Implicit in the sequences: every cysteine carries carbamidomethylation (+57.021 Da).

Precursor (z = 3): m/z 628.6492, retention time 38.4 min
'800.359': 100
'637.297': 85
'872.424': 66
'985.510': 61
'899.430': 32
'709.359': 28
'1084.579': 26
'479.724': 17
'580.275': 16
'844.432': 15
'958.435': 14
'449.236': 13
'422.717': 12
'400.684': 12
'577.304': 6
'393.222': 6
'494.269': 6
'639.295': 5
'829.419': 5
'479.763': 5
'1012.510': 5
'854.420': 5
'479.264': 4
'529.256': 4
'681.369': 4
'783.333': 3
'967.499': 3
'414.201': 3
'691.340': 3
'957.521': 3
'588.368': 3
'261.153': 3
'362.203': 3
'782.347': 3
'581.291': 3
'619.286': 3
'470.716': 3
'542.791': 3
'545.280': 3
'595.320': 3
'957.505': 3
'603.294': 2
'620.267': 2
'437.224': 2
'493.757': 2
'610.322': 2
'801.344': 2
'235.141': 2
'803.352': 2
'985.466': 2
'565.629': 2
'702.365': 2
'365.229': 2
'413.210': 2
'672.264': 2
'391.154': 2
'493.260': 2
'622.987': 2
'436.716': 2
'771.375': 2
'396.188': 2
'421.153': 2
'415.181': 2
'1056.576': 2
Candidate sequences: {"GVVHTTGGYLVYGMSTNK": "99%"}
Mods: none
Molecular formula: C83H130N22O26S
Theoretical neutral mass: 1882.9247 Da
Mass error: +0.5 ppm
Bond coverage: 12 of 17
Source protein: Acetate--CoA ligase (NEF87_005086, A0ABY6HZQ2)
Protein positions: 275-292
Observed mass: 1882.926 Da
Order not fixed by the main ion series: G1-H4, N17-K18
Labelled peaks: y7 (800.359) | y6 (637.297) | b9 (872.424) | b10 (985.510) | y8 (899.430) | b8 (709.359) | b11 (1084.579) | y5 (580.275) | a9 (844.432) | y4 (449.236) | y7^2 (400.684) | b6-H2O (577.304) | b4 (393.222) | b5 (494.269) | y9 (1012.510) | b9-H2O (854.420) | a8 (681.369) | y7-NH3 (783.333) | b10-H2O (967.499) | y2 (261.153) | y3 (362.203) | y7-H2O (782.347) | y6-H2O (619.286) | b11^2 (542.791) | b6 (595.320) | y6-NH3 (620.267) | b10^2 isotope (493.757) | a4 (365.229) | b10^2 (493.260) | b9^2 (436.716) | a11 (1056.576)

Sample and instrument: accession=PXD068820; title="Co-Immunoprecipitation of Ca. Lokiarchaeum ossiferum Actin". Taxonomy: Candidatus Lokiarchaeum ossiferum. Recorded for this sample: material: formaldehyde-crosslinked cell lysate; treatment: anti-Lokiactin antibody pull-down; extract: immunoprecipitation, on-bead digest. Digest: trypsin. Data were collected on timsTOF HT.